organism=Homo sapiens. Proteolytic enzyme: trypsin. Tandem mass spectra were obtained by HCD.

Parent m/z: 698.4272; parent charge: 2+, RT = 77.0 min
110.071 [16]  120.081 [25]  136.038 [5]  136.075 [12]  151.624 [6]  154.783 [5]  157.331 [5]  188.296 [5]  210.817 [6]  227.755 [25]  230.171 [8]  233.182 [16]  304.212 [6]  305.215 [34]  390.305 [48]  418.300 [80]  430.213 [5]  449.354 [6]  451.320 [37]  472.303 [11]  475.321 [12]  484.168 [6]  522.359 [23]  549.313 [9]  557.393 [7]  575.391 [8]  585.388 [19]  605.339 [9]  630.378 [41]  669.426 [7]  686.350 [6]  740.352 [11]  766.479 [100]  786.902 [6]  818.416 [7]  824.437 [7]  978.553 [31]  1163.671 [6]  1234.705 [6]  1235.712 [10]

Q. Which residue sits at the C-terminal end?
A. K, lysine.

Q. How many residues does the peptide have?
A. It contains 7 residues.

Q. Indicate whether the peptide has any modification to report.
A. Yes, it is modified: a TMTpro tag on the N-terminus and a TMTpro tag on K7.

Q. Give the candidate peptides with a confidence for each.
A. (tmtpro)-LPDPFAK(tmtpro)
ID confidence: 95%

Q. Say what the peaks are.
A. 120.08 is Imm-F; 305.22 is cleaved tag; 390.31 is a1; 418.30 is b1; 451.32 is y1; 522.36 is y2; 630.38 is b3; 669.43 is y3; 766.48 is y4; 978.55 is y6